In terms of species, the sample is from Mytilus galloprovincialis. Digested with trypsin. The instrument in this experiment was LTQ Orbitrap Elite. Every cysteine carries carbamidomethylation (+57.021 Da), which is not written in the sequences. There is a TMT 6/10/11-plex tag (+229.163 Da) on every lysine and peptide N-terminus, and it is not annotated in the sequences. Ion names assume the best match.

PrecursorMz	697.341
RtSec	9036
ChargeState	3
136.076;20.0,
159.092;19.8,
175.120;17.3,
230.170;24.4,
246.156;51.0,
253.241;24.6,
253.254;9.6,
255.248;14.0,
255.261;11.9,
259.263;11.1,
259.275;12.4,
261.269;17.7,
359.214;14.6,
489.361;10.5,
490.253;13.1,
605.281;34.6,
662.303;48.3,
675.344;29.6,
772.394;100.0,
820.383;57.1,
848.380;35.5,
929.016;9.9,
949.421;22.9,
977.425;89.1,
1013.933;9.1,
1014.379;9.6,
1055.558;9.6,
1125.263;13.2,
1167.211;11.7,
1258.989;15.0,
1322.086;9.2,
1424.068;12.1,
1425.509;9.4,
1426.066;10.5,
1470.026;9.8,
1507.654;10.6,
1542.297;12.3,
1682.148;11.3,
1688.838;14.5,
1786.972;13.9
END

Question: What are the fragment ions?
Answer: 175.120 y1 +R | 246.156 y2 +A | 675.344 y7 | 772.394 y8 +P | 359.214 b1 +E | 490.253 b2 +M | 605.281 b3 +D | 662.303 b4 +G | 848.380 b5 +W | 977.425 b6 +E | 820.383 a5 | 159.092 imm W | 230.170 cleaved tag

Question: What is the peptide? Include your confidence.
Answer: EMDGWEIEVPSGVADAR [99%]

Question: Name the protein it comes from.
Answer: 2Fe-2S ferredoxin-type domain-containing protein (MGAL_10B082488, A0A8B6BUE7), residues 149 to 165; number of other genes with the same peptide: 2.

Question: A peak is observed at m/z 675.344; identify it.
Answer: Peak m/z 675.344 -> y7: the last 7 residues (SGVADAR), charge 1+.

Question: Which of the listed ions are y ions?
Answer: y1, y2, y7 and y8.

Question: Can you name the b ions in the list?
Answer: b1, b2, b3, b4, b5 and b6.